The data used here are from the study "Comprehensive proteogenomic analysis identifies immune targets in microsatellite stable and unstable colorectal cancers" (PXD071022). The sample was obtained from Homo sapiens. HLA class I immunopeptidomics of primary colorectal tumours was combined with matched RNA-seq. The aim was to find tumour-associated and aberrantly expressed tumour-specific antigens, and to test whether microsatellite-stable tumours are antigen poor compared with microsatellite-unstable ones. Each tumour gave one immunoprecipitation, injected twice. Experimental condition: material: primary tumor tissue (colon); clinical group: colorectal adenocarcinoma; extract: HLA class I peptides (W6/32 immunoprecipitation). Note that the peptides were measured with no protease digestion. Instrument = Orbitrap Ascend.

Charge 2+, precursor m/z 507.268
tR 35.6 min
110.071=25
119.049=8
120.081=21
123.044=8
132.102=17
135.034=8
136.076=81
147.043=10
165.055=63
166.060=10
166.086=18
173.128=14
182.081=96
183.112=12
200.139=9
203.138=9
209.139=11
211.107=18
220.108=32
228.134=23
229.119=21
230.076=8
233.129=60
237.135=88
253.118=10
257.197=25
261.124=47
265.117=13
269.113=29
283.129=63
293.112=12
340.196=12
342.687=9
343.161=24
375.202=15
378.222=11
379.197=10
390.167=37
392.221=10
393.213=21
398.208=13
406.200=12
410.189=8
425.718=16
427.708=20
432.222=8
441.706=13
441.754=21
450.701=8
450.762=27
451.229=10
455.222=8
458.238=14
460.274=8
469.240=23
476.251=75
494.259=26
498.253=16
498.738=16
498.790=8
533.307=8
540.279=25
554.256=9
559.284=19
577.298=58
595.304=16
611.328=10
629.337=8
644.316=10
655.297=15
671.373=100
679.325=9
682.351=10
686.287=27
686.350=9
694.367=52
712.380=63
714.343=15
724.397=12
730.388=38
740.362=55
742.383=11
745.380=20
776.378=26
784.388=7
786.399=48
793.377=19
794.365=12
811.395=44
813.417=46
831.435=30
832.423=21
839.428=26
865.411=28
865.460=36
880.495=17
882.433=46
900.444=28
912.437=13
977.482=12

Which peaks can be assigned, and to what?
671.37 -> y6 | 786.40 -> y7 | 882.43 -> b8 | 811.40 -> b7 | 865.41 -> b8-NH3 | 900.44 -> y8 | 343.16 -> b3 | 228.13 -> b2 | 793.38 -> b7-H2O | 211.11 -> b2-NH3 | 132.10 -> y1 | 794.37 -> b7-NH3 | 406.20 -> b7(2+) | 682.35 -> b6 | 554.26 -> b5 | 203.14 -> y2 | 200.14 -> a2 | 460.27 -> y4

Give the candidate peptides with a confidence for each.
{"LNDPNKEAL": 0.99}
Further peaks fit a co-eluting peptide: VHPPPTTTY, 2+, precursor 506.76. Ions: 182.08 -> y1 | 237.14 -> b2 | 283.13 -> y2 | 629.34 -> b6 | 679.33 -> y6 | 730.39 -> b7 | 776.38 -> y7 | 831.44 -> b8